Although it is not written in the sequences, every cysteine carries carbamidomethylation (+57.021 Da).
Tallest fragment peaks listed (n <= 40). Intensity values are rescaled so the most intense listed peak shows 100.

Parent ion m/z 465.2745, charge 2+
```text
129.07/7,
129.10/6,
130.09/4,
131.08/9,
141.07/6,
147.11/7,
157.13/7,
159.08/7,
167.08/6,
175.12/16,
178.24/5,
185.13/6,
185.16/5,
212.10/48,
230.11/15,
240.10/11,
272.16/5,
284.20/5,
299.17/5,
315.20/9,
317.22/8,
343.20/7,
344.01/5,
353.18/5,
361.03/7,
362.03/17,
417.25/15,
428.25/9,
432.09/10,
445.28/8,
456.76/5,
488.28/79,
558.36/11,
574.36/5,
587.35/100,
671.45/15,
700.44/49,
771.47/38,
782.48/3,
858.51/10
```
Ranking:
1) ASALVALER - 0.99
PTMs: none
Share of listed intensity explained: 73%
Bond coverage: 7 of 8
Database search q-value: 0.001
Protein match: EIF-2-alpha kinase activator GCN1 (LOC113504678, A0A7E5WRW0)
Measured neutral mass: 928.534 Da
Ions assigned:
y5	587.35
y4	488.28
y6	700.44
b3-18	212.10
y7	771.47
y1	175.12
y3	417.25
b3	230.11
y8	858.51
a2	131.08
a4	315.20
b2	159.08
b4	343.20
int. AL-28	157.13
b2-18	141.07
int. AL	185.13
int. SAL	272.16
int. ALV	284.20
prec-17^2	456.76

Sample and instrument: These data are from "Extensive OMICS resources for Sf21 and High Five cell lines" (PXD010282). Species in the dataset: Spodoptera frugiperda and Trichoplusia ni. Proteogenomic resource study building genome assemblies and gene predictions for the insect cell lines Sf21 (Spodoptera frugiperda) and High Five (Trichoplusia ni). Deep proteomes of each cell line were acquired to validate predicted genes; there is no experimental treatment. Cleaved with trypsin. Charge deconvolution was applied to those fragments whose charge was readable.